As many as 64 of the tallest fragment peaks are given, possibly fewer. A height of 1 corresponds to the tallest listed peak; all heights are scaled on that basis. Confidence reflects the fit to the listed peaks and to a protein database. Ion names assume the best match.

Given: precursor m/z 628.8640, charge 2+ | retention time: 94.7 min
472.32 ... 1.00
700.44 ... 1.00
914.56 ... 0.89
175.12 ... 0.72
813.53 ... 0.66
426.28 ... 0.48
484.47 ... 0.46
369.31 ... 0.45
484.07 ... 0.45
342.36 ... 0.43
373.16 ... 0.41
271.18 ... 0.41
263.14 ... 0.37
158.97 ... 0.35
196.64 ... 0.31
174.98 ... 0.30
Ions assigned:
175.12,y1
472.32,y4
700.44,y6
813.53,y7
914.56,y8
271.18,y2-NH3
Suggested sequence: GDVATIIDALLR
P(correct): 90%
Alternative assignments: -
Mods: none
Formula: C55H97N15O18
Calculated mass: 1255.7136 Da
Precursor mass error: -0.1 ppm
Backbone bonds with an ion: 5 of 11
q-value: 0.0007
Protein's organism: Madurella mycetomatis
Precursor neutral mass: 1255.713 Da
Residues the ladder does not order: G1-A4, I7-D8, A9-L11

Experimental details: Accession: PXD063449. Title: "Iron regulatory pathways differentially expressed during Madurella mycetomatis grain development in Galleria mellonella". Sample origin: Madurella mycetomatis. Conditions of this sample: strain: MM55; material: mycelia; treatment: iron limitation; time: 7 days; medium: iron-deplete yeast nitrogen base with glucose and glutamine, pH 6.5; extract: SDS lysate, FASP tryptic digest. The digestion used trypsin. Instrument = Q Exactive; fragmentation = HCD.